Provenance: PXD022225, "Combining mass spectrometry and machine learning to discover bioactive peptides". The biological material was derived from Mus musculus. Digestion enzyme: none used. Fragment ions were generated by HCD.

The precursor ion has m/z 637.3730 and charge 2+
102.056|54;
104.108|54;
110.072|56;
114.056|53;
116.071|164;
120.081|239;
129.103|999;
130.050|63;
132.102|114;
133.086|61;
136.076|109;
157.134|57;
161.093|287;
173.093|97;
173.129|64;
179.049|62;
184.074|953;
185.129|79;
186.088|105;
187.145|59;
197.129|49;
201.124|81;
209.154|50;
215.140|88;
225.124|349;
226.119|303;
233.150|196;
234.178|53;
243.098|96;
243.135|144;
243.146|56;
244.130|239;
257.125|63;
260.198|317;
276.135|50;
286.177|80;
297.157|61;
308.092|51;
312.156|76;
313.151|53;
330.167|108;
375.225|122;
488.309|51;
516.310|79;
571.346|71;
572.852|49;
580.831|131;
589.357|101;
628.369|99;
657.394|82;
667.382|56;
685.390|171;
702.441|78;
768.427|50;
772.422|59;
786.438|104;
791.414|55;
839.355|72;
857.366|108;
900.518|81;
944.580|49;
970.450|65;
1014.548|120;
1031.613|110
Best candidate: [+42.0106]-SLSNKLTLDKL, secure
Modified residues: acetylation on the N-terminus | Monoisotopic mass: 1272.7289 Da | Precursor error: +2.0 ppm | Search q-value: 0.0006 | Species: Mus musculus | Residues whose order the peaks leave open: N4-K5
Labelled peaks: 102.056: a1; 130.050: b1; 132.102: y1; 215.140: a2; 225.124: b2-H2O; 243.135: b2; 260.198: y2; 286.177: y5-H2O++; 312.156: b3-H2O; 330.167: b3; 375.225: y3; 488.309: y4; 516.310: y9++; 571.346: y5-H2O; 572.852: y10++; 589.357: y5; 628.369: prec-H2O++; 657.394: a6; 667.382: b6-H2O; 685.390: b6; 702.441: y6; 768.427: b7-H2O; 786.438: b7; 944.580: y8; 1014.548: b9; 1031.613: y9